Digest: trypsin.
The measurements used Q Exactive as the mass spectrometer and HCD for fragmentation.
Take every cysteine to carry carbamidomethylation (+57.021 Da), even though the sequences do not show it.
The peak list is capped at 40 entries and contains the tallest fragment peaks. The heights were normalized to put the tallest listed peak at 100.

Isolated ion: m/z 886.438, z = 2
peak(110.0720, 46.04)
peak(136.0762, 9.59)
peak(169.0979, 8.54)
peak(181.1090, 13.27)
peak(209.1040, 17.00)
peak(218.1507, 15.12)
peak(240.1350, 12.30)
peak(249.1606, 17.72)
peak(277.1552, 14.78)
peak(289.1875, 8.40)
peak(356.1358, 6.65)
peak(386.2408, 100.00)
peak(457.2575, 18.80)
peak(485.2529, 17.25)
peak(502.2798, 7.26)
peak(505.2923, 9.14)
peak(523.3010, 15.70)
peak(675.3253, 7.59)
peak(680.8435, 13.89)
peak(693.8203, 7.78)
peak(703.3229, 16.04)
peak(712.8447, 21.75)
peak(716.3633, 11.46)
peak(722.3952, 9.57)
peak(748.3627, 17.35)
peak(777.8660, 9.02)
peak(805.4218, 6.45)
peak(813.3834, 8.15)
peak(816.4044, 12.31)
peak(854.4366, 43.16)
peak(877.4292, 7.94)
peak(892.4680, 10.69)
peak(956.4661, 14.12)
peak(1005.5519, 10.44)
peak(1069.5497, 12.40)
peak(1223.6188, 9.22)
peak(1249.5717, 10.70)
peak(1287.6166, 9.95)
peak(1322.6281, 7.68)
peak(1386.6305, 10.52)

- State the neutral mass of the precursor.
  It is 1770.861 Da, since (m/z − 1.00728) × 2 gives that value.

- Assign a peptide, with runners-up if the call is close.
  YLAHW[Dioxidation]LSM[Oxidation]AQHPAAK
Assignment confidence: strong, 90%

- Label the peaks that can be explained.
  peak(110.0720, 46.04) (Imm-H)
peak(136.0762, 9.59) (Imm-Y)
peak(169.0979, 8.54) (int. PA)
peak(181.1090, 13.27) (int. AH-28)
peak(209.1040, 17.00) (int. AH)
peak(218.1507, 15.12) (y2)
peak(240.1350, 12.30) (int. PAA)
peak(249.1606, 17.72) (a2)
peak(277.1552, 14.78) (b2)
peak(289.1875, 8.40) (y3)
peak(356.1358, 6.65) (int. HW[Dioxidation])
peak(386.2408, 100.00) (y4)
peak(457.2575, 18.80) (a4)
peak(485.2529, 17.25) (b4)
peak(502.2798, 7.26) (unknown)
peak(505.2923, 9.14) (unknown)
peak(523.3010, 15.70) (y5)
peak(675.3253, 7.59) (a5)
peak(680.8435, 13.89) (y12-64^2)
peak(693.8203, 7.78) (b11^2)
peak(703.3229, 16.04) (b5)
peak(712.8447, 21.75) (y12^2)
peak(716.3633, 11.46) (y13-64^2)
peak(722.3952, 9.57) (y7)
peak(748.3627, 17.35) (y13^2)
peak(777.8660, 9.02) (b13^2)
peak(805.4218, 6.45) (unknown)
peak(813.3834, 8.15) (b14^2)
peak(816.4044, 12.31) (b6)
peak(854.4366, 43.16) (precursor-64^2)
peak(877.4292, 7.94) (precursor-18^2)
peak(892.4680, 10.69) (y9-64)
peak(956.4661, 14.12) (y9)
peak(1005.5519, 10.44) (y10-64)
peak(1069.5497, 12.40) (y10)
peak(1223.6188, 9.22) (y11-64)
peak(1249.5717, 10.70) (b10)
peak(1287.6166, 9.95) (y11)
peak(1322.6281, 7.68) (b11-64)
peak(1386.6305, 10.52) (b11)